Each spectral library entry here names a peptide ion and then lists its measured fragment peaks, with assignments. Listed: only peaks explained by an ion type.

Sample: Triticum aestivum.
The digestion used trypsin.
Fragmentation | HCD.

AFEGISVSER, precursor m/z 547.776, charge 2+
[112.087,4] "Imm-R-NH3"
[120.081,100] "Imm-F"
[143.119,7] "internal GI-CO"
[158.093,6] "y1-NH3"
[159.113,2] "internal SV-CO"
[169.062,3] "internal EG-H2O"
[171.114,4] "internal GI"
[175.120,33] "y1"
[187.072,5] "internal EG"
[187.109,3] "internal SV"
[191.118,98] "a2"
[201.124,3] "internal IS"
[219.113,40] "b2"
[240.137,3] "internal GIS-H2O"
[249.125,6] "internal FE-CO"
[258.146,5] "internal GIS"
[277.120,5] "internal FE"
[304.163,3] "y2"
[330.149,3] "b3-H2O"
[334.143,7] "internal FEG"
[348.157,3] "b3"
[374.168,6] "y3-NH3"
[391.196,15] "y3"
[405.180,4] "b4"
[473.241,3] "y4-NH3"
[490.265,13] "y4"
[577.295,56] "y5"
[690.379,11] "y6"
[704.374,3] "b7"
[729.390,3] "y7-H2O"
[747.401,67] "y7"
[858.429,12] "y8-H2O"
[876.444,60] "y8"
Certainty: firm, 99%

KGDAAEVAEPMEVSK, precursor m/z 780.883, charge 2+
[129.103,100] "y1-H2O"
[130.087,21] "y1-NH3"
[147.114,41] "y1"
[186.124,17] "b2"
[216.135,19] "y2-H2O"
[229.101,12] "internal PM"
[234.146,78] "y2"
[301.152,11] "b3"
[333.214,26] "y3"
[358.146,43] "internal EPM"
[443.226,14] "b5"
[457.213,21] "internal PMEV"
[462.259,22] "y4"
[572.270,27] "b6"
[671.336,30] "b7"
[690.352,49] "y6"
[742.373,27] "b8"
[819.402,17] "y7"
[871.411,67] "b9"
[890.431,31] "y8"
[1099.497,25] "b11"
[1118.529,24] "y10"
[1228.558,22] "b12"
[1432.674,18] "y14"
Certainty: firm, 99%

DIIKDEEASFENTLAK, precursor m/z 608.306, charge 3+
[120.081,100] "Imm-F"
[129.103,82] "y1-H2O"
[130.086,20] "y1-NH3"
[147.113,46] "y1"
[201.124,92] "a2"
[218.151,18] "y2"
[229.119,28] "b2"
[331.234,8] "y3"
[342.205,5] "b3"
[432.285,5] "y4"
[502.215,5] "internal KDEE"
[529.292,6] "y5-NH3"
[546.328,19] "y5"
[658.348,6] "y6-NH3"
[675.371,36] "y6"
[714.373,13] "b6"
[822.439,18] "y7"
[843.412,19] "b7"
[845.445,37] "y15-H2O(2+)"
[909.474,17] "y8"
[914.461,8] "b8"
[980.497,7] "y9"
Certainty: firm, 99%

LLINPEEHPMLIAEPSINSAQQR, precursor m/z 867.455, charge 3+
[110.072,86] "Imm-H"
[175.119,34] "y1"
[199.181,77] "a2"
[227.176,69] "b2"
[500.762,29] "y9(2+)"
[589.303,8] "y5"
[703.348,35] "y6"
[792.402,8] "b7-NH3"
[816.427,18] "y7"
[849.456,9] "b15(2+)"
[903.473,25] "y8"
[946.497,14] "b8"
[982.496,8] "y9-H2O"
[983.488,8] "y9-NH3"
[1000.518,100] "y9"
[1074.038,13] "y19(2+)"
[1129.569,17] "y10"
[1131.052,14] "y20(2+)"
[1174.584,12] "b10"
[1187.581,12] "y21(2+)"
[1200.602,32] "y11"
[1287.657,9] "b11"
[1313.658,9] "y12"
[1654.860,32] "y15"
Certainty: firm, 99%